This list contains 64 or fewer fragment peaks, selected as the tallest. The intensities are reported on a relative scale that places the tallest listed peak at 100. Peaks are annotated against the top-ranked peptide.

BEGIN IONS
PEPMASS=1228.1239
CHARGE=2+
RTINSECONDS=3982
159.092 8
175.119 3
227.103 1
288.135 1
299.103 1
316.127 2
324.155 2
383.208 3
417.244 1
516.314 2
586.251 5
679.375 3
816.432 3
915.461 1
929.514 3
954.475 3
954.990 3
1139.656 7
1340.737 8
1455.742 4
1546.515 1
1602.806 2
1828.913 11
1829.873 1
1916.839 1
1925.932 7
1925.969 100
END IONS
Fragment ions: y1 = 175.12, y3 = 417.24, y4 = 516.31, y5 = 679.38, y6 = 816.43, y7 = 929.51, y9 = 1139.66, y12 = 1340.74, y13 = 1455.74, y14 = 1602.81, y16 = 1828.91, y17 = 1925.97, y17-H2O^2+ = 954.48, y17-NH3^2+ = 954.99, b3-H2O = 383.21, internal EP = 227.10, internal TW = 288.14, internal WE = 316.13, internal EPP = 324.16, internal PPEFD = 586.25, imm. W = 159.09
Best match: LTWEPPEFDGGSPILHYVLER
Confidence in the match: 99%
Mods: none; Formula: C115H167N27O33; Monoisotopic mass: 2454.2220 Da; Precursor error: +4.6 ppm; Protein's organism: Mus musculus

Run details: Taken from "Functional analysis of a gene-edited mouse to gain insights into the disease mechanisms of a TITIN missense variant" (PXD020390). Source organism: Mus musculus. Experimental condition: material: heart. Enzymatic digestion was performed using trypsin. Instrument: Q Exactive.